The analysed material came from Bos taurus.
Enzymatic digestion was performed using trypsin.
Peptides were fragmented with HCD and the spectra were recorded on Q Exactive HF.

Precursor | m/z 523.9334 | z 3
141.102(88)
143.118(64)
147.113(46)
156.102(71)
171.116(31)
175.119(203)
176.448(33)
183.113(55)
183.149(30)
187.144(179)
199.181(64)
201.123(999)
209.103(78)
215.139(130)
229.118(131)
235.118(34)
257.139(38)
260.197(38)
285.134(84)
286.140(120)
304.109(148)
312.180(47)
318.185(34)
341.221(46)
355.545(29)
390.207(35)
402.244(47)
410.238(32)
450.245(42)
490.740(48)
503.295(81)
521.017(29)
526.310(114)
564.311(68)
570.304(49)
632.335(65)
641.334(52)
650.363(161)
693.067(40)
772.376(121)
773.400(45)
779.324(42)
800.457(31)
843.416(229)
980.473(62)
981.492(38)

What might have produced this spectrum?
DITLFHAMDTLHR
How sure: 0.99
Alternative assignments: none in contention

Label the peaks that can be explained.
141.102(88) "unknown"
143.118(64) "unknown"
147.113(46) "unknown"
156.102(71) "unknown"
171.116(31) "unknown"
175.119(203) "y1"
176.448(33) "unknown"
183.113(55) "unknown"
183.149(30) "unknown"
187.144(179) "internal IT-CO"
199.181(64) "unknown"
201.123(999) "a2"
209.103(78) "internal HA"
215.139(130) "internal IT"
229.118(131) "b2"
235.118(34) "unknown"
257.139(38) "internal FH-CO"
260.197(38) "unknown"
285.134(84) "internal FH"
286.140(120) "unknown"
304.109(148) "unknown"
312.180(47) "y2"
318.185(34) "unknown"
341.221(46) "unknown"
355.545(29) "unknown"
390.207(35) "unknown"
402.244(47) "unknown"
410.238(32) "unknown"
450.245(42) "unknown"
490.740(48) "y8++"
503.295(81) "unknown"
521.017(29) "unknown"
526.310(114) "y4"
564.311(68) "unknown"
570.304(49) "unknown"
632.335(65) "unknown"
641.334(52) "y5"
650.363(161) "unknown"
693.067(40) "unknown"
772.376(121) "y6"
773.400(45) "unknown"
779.324(42) "unknown"
800.457(31) "unknown"
843.416(229) "y7"
980.473(62) "y8"
981.492(38) "unknown"